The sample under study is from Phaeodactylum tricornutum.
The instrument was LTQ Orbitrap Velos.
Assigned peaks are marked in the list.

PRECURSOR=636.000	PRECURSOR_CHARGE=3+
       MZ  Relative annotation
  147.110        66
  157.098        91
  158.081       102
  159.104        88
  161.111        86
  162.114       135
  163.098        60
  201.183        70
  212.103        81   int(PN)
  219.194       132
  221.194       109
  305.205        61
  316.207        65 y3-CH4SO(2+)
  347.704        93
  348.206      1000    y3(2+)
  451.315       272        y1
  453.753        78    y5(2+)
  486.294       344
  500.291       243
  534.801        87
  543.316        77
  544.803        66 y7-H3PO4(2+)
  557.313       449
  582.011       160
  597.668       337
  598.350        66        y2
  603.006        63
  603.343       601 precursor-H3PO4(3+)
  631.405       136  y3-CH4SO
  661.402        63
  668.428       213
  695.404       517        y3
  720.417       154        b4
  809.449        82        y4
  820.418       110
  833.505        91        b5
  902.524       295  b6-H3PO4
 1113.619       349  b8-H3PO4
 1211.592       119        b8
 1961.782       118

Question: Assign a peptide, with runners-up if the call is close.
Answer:
* (+304.21)-VSTQLS(+79.97)PNPM(+15.99)K(+304.21) - 98%

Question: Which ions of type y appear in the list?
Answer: y1, y2, y3, y4 and y5.

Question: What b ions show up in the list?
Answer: b4, b5 and b8.